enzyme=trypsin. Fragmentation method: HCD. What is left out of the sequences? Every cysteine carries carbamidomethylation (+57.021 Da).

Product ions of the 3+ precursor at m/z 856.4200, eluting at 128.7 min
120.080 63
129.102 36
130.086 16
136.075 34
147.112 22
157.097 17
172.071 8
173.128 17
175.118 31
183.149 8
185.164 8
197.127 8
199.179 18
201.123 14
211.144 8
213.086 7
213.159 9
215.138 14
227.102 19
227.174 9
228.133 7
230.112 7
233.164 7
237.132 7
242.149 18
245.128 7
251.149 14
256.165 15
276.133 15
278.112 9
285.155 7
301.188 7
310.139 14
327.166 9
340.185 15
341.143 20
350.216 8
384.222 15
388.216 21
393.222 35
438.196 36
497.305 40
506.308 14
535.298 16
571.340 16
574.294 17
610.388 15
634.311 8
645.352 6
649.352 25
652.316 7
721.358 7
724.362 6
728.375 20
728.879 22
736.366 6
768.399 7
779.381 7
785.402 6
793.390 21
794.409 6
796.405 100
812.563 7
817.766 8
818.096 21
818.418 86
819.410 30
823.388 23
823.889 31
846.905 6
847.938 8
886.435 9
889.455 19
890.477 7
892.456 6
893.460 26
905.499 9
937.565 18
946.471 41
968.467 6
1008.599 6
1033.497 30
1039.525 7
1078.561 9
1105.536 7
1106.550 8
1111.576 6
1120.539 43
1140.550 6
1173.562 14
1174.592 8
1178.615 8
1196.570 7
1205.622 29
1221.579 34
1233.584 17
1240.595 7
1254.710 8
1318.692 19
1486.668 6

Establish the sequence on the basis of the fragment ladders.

Precursor m/z 856.4200 at 3+ works out to 2566.238 Da neutral mass.

y series, read from the C-terminus, starting from water plus a proton (19.018):
y1 147.112: +128.094 = K
y3 301.188: +154.076 = a gap that may be G + P (this step gives no order)
y4 388.216: +87.028 = S
y5 574.294: +186.078 = W
y6 721.358: +147.064 = F
y7 818.418: +97.060 = P
y8 889.455: +71.037 = A
y9 946.471: +57.016 = G
y10 1033.497: +87.026 = S
y11 1120.539: +87.042 = S
y12 1221.579: +101.040 = T
Taking the last y ion from MH+ leaves 1345.67 = a stretch of undetermined residues

Here is the b series, read from the N-terminus and starting from a proton (1.007):
b? 172.071: +171.064 = a gap that may be G + N (this step gives no order)
b? 285.155: +113.084 = L/I
b? 535.298: +250.143 = a gap that may be H + L/I (this step gives no order)
b? 649.352: +114.054 = N
b? 796.405: +147.053 = F
b? 893.460: +97.055 = P
b? 1105.536: +212.076 = a gap that may be D + P (this step gives no order)
b? 1233.584: +128.048 = Q

Across the two ladders, b 1233.584 to the complement of y 1221.579: 113.09 = L/I

Reading, N- to C-terminus: [171.064 Da]L[250.143 Da]NFP[212.076 Da]QLTSSGAPFWS[154.076 Da]K (unresolved stretches are given as masses). Each L may be isoleucine.

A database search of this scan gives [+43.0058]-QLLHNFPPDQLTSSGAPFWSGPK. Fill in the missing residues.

171.064 Da is [+43.0058]-Q, whose residues add up to 171.064.
250.143 Da is LH, whose residues add up to 250.143.
212.076 Da is PD, whose residues add up to 212.080.
154.076 Da is GP, whose residues add up to 154.074.
Its calculated mass is 2566.260 Da, and the precursor gives 2566.238.

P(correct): 0.99
Labelled peaks: 147.11: y1 +K, 301.19: y3 +GP, 388.22: y4 +S, 574.29: y5 +W, 721.36: y6 +F, 818.42: y7 +P, 889.46: y8 +A, 946.47: y9 +G, 1033.50: y10 +S, 1120.54: y11 +S, 1221.58: y12 +T, 886.44: y17++, 172.07: b1 +[+43.0058]-Q, 285.16: b2 +L, 535.30: b4 +LH, 649.35: b5 +N, 796.41: b6 +F, 893.46: b7 +P, 1105.54: b9 +PD, 1233.58: b10 +Q, 724.36: b12++ +LT, 129.10: y1-H2O, 130.09: y1-NH3, 779.38: b6-NH3, 310.14: PPD internal, 341.14: PDQ internal, 438.20: PPDQ internal, 120.08: imm F